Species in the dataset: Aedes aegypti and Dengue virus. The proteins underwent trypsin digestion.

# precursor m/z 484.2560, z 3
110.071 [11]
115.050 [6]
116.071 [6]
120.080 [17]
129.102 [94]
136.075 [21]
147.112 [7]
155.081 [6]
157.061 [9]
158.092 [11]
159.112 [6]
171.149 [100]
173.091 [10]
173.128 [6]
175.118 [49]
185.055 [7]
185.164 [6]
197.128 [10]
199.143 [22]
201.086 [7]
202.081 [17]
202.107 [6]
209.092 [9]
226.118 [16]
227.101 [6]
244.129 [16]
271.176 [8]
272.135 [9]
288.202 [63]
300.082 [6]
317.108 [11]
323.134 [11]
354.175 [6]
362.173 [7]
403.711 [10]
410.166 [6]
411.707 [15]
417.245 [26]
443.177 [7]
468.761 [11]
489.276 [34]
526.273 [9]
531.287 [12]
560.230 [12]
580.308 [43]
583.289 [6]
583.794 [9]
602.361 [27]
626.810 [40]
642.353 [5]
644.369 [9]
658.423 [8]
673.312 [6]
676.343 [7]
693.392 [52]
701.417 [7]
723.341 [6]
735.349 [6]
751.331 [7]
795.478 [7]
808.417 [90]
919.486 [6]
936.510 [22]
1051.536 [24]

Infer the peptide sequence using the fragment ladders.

The precursor, m/z 484.2560 with charge state 3+, has neutral mass 1449.746 Da.

With water plus a proton (19.018) as the starting point, the y ladder from the C-terminus reads:
y1 175.118: +156.100 = R
y2 288.202: +113.084 = L/I
y3 417.245: +129.043 = E
y4 580.308: +163.063 = Y
y5 693.392: +113.084 = L/I
y6 808.417: +115.025 = D
y7 936.510: +128.093 = K
y8 1051.536: +115.026 = D
Subtracting the last y ion from MH+: 399.22 = an unread stretch

Result: [gap 399.22]DKDLYELR, incomplete where a mass is shown. L stands for leucine or isoleucine, which have the same mass.

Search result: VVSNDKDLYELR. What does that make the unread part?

VVSN accounts for the 399.22 gap (calc. 399.212).
Peptide mass: 1449.746 Da (calculated).

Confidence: firm
Annotated peaks:
a2: 171.149
y6: 808.417
y2: 288.202
y5: 693.392
y1: 175.118
y4: 580.308
y10^2: 626.810
y3: 417.245
y8: 1051.536
b2: 199.143
y7: 936.510
immonium Y: 136.075
SN internal: 202.081
DK internal: 244.129
y7^2: 468.761
y1-NH3: 158.092
SND internal: 317.108
y9^2+i: 583.794
y8^2: 526.273
y2-NH3: 271.176
y11^2: 676.343
y9^2: 583.289
y7-NH3: 919.486